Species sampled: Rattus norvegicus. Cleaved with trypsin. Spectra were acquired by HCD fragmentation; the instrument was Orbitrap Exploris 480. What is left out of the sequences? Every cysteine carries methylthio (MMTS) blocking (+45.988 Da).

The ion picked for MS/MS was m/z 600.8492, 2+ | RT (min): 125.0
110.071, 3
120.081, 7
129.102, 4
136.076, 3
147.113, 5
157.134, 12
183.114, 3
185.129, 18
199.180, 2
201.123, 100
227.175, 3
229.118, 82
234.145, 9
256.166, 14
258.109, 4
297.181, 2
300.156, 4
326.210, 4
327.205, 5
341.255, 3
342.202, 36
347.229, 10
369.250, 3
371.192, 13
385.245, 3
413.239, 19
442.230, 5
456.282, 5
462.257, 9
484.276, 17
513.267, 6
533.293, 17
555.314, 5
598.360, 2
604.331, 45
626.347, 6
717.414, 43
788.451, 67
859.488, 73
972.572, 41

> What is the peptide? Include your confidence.
DILAAIAADLSK
Confidence in the match: 0.99

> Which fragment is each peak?
y1-H2O at 129.102, y1 at 147.113, internal LA-CO at 157.134, internal LA at 185.129, internal IL-CO at 199.180, a2 at 201.123, internal IL at 227.175, b2 at 229.118, y2 at 234.145, internal LAA at 256.166, internal AAD at 258.109, internal ADL at 300.156, internal AAIA at 327.205, b3 at 342.202, y3 at 347.229, internal ILAA at 369.250, internal IAAD at 371.192, a4 at 385.245, b4 at 413.239, a5 at 456.282, y4 at 462.257, b5 at 484.276, y5 at 533.293, y6 at 604.331, y7 at 717.414, y8 at 788.451, y9 at 859.488, y10 at 972.572